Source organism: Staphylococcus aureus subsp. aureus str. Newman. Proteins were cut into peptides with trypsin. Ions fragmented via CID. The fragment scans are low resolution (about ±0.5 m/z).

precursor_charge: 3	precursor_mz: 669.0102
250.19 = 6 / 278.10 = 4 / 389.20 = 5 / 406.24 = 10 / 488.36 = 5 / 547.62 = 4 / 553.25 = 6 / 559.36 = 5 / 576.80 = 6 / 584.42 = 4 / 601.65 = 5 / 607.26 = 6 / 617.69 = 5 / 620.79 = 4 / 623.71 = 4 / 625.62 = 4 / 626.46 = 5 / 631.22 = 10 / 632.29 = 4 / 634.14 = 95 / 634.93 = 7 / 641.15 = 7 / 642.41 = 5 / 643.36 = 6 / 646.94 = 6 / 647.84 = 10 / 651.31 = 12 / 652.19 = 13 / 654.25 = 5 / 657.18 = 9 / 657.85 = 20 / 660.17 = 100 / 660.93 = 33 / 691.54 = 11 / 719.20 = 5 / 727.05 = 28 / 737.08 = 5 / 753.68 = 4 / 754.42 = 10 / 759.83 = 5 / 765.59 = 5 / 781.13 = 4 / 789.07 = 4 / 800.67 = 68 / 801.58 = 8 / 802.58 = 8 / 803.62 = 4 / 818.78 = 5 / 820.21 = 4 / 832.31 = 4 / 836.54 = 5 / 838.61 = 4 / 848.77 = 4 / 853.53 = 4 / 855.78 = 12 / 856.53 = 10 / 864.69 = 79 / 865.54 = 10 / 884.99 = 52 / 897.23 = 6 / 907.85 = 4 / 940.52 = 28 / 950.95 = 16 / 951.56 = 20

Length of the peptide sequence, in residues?
Length: 17 residues.

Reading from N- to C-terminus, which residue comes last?
Lysine (K)

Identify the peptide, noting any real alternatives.
NYQFATLKGEVGQQFFK (99%)

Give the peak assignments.
y15++ = 864.69, y14++ = 800.67, y13++ = 727.05, y12++ = 691.54, y6 = 754.42, b3 = 406.24, y16+++ = 631.22, b4 = 553.25, a2 = 250.19, b5-NH3 = 607.26, b11++ = 626.46, y7 = 853.53, b2 = 278.10, y10++ = 584.42